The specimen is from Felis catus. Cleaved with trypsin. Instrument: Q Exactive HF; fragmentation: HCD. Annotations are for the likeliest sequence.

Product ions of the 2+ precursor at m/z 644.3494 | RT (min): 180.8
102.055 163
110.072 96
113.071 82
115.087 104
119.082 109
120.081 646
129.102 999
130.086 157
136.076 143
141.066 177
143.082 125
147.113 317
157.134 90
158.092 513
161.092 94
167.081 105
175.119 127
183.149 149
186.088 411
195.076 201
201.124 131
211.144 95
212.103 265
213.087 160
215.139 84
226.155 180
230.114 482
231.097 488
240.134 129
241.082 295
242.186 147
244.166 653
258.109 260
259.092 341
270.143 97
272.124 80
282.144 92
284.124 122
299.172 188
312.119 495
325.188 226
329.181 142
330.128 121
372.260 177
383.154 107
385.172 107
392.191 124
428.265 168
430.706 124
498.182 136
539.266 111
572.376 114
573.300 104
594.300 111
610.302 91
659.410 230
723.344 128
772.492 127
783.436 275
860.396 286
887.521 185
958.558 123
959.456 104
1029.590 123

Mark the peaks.
a1	102.06
y1-H2O	129.10
y1-NH3	130.09
y1	147.11
y2-H2O	226.16
a2	231.10
b2-H2O	241.08
y2	244.17
int. AAD	258.11
b2	259.09
int. EAA	272.12
b3-H2O	312.12
b3	330.13
y3	372.26
b4-H2O	383.15
b5-H2O	498.18
y5	572.38
y6	659.41
y7	772.49
y8	887.52
y9	958.56
y10	1029.59

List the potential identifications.
EEAADLSSLKPK (confidence 99%)
Likely co-fragmented peptide: TQVVHESFQGR, charge 2, m/z 644.33; its peaks: y1 175.12, b2 230.11, b3 329.18, y5 594.30, y6 723.34, y7 860.40